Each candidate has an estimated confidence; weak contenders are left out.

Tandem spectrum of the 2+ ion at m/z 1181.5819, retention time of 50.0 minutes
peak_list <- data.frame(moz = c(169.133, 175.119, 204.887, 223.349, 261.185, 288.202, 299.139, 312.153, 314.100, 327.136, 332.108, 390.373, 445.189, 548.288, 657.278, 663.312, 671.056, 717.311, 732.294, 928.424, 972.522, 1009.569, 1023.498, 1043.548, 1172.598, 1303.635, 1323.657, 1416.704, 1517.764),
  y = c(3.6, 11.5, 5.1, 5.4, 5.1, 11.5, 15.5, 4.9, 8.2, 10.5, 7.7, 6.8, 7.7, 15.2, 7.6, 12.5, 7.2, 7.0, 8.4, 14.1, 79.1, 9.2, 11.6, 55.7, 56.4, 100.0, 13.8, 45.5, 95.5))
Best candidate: EDSELSALTLMEAPLVDMEIR
Chance of being right: 99%
Other candidates: -
PTMs: none
Molecular formula: C100H168N24O37S2
Matched intensity: 82%
Bonds covered: 12 of 20
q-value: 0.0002
Precursor neutral mass: 2361.149 Da
Residues the ladder does not order: E1-S3, E4-A7, P14-V16, M18-E19
Annotation:
1303.635 → y11+
1517.764 → y13+
972.522 → y8+
1172.598 → y10+
1043.548 → y9+
1416.704 → y12+
548.288 → y4+
928.424 → b9-H2O+
663.312 → y5+
175.119 → y1+
288.202 → y2+
732.294 → b7+
314.100 → b3-H2O+
445.189 → internal-DSEL
332.108 → b3+

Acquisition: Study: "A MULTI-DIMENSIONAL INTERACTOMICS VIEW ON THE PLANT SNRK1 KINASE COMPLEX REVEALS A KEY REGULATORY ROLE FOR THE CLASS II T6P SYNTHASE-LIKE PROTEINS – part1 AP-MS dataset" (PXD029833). organism=Arabidopsis thaliana. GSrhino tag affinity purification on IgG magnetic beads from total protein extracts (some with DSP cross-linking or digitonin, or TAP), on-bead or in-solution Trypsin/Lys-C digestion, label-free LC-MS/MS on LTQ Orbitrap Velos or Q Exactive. Proteolysis was carried out with trypsin.